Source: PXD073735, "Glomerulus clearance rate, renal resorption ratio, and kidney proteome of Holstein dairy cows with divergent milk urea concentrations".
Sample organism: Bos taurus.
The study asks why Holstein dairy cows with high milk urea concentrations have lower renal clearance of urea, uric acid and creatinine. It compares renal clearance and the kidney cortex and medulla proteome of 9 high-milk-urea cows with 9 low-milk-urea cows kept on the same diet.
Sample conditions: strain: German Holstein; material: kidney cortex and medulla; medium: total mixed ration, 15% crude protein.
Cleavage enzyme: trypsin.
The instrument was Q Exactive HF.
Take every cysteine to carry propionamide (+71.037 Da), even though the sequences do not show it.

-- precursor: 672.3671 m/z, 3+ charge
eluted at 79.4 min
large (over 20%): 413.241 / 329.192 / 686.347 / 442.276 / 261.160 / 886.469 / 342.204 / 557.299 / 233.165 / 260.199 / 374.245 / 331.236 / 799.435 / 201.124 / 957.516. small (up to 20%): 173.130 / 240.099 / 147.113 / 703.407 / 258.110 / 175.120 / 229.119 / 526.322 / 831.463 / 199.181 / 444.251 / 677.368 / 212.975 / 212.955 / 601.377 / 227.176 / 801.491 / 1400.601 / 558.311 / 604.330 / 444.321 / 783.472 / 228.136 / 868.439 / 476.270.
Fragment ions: 173.13 [int(TV-CO)], 175.12 [y1], 201.12 [int(TV)], 228.14 [int(VQ)], 229.12 [int(VE)], 233.17 [a2], 240.10 [int(EQ-H2O)], 258.11 [int(EQ)], 261.16 [b2], 329.19 [y3], 374.25 [b3], 442.28 [y4], 557.30 [y5], 601.38 [b5], 686.35 [y6], 783.47 [b7-H2O], 799.44 [y7], 801.49 [b7], 868.44 [y8-H2O], 886.47 [y8], 957.52 [y9]
Candidate sequences:
- LFLVQTVEQASLEDIPGR (99%)
PTMs: none
Formula: C90H147N23O29
Theoretical neutral mass: 2014.0735 Da
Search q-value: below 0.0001
Taxon: Bos taurus
Neutral mass: 2014.079 Da
Stretches of unproven order: L1-F2, V4-Q5, T6-V7, E8-Q9, P16-G17